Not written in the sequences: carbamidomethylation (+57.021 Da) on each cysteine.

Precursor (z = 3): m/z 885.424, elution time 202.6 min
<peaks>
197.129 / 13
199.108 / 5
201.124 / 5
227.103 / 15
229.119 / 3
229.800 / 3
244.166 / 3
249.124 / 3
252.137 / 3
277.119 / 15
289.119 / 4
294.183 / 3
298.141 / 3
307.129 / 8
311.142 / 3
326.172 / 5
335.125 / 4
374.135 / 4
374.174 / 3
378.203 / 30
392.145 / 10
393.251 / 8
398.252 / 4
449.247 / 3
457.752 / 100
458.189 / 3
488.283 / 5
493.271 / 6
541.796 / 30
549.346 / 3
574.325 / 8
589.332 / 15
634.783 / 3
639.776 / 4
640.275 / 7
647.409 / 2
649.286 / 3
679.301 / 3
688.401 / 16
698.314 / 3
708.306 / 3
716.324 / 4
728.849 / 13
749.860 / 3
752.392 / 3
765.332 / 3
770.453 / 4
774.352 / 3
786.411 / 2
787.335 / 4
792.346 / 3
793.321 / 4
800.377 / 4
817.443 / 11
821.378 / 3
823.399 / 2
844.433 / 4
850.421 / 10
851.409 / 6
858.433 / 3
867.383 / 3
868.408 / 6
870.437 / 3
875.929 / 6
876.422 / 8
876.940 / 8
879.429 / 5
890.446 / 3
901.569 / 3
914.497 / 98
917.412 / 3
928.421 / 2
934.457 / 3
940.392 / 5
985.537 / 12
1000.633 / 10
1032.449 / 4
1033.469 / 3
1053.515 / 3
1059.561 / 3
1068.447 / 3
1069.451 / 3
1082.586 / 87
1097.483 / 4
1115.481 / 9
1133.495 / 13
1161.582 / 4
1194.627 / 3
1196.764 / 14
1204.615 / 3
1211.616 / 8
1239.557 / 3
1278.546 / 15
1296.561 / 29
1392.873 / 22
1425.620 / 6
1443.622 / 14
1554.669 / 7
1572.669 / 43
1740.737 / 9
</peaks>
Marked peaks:
ion	m/z
int. EP-CO	199.108
int. VT	201.124
int. EP	227.103
int. EV	229.119
int. FE-CO	249.124
int. FE	277.119
int. EPA	298.141
a2	307.129
int. YF	311.142
int. PEV	326.172
b2	335.125
b3-H2O	374.135
int. FEP	374.174
b3	392.145
y8^2+	457.752
y4	488.283
y9^2+	493.271
y10^2+	541.796
y5	589.332
b10-H2O^2+	639.776
b10-NH3^2+	640.275
y6	688.401
y7	817.443
y8	914.497
b7	917.412
y9	985.537
b8	1032.449
b17^2+	1033.469
y10	1082.586
b9-H2O	1115.481
b9	1133.495
b10-H2O	1278.546
b10	1296.561
b11-H2O	1425.620
b11	1443.622
b12-H2O	1554.669
b12	1572.669
Possible identities:
1. [+42.0106]-EYGLQFHDTYFEPAPEVTEALR: probable, 85%
Modifications: acetylation on the N-terminus
Molecular formula: C122H172N28O39
Theoretical neutral mass: 2653.2336 Da
Bonds covered: 14 of 21
Protein match: Cytochrome b-c1 complex subunit 7 (CELE_T02H6.11, Q9N5E4)
Location: 35-56
Organism: Caenorhabditis elegans
Precursor neutral mass: 2653.250 Da
Order not shown by the fragments: E1-Y2, L4-H7, E19-R22

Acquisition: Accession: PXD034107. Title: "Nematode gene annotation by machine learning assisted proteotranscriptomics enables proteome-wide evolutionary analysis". Source species: Caenorhabditis elegans. Experimental condition: fraction: gel slice 7. Proteins were cut into peptides with trypsin. Instrument and fragmentation method: Q Exactive, HCD.